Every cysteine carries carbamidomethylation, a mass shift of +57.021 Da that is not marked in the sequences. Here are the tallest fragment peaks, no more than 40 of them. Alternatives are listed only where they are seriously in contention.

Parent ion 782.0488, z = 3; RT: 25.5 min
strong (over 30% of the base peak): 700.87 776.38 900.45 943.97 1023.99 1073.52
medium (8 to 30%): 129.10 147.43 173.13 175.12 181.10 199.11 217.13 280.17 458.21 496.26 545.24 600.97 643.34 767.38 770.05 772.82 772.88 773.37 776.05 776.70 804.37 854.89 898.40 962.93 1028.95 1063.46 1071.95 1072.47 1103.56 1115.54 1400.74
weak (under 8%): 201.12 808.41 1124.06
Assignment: PTVCSPSSQPSLGSSTKFPSHR
P(correct): 99%
Chemical formula: C99H158N30O34S; Theoretical neutral mass: 2343.1277 Da; Matched intensity: 68%; Bonds covered: 10 of 21
Interpreted peaks: 900.45 is y17++ | 943.97 is y18++ | 1023.99 is y19++ | 1073.52 is y20++ | 776.38 is parent-NH3+++ | 700.87 is y13++ | 776.05 is parent-H2O+++ | 199.11 is b2+ | 458.21 is b4+ | 1103.56 is y10+ | 280.17 is b3-H2O+ | 643.34 is y5+ | 545.24 is b5+ | 181.10 is b2-H2O+ | 173.13 is TV-CO internal | 1400.74 is y13+ | 496.26 is y4+ | 175.12 is y1+ | 201.12 is TV internal | 808.41 is y15++

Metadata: Conditions of this sample: run type: standard. Acquired with HCD fragmentation. These are synthetic peptides, not a digest.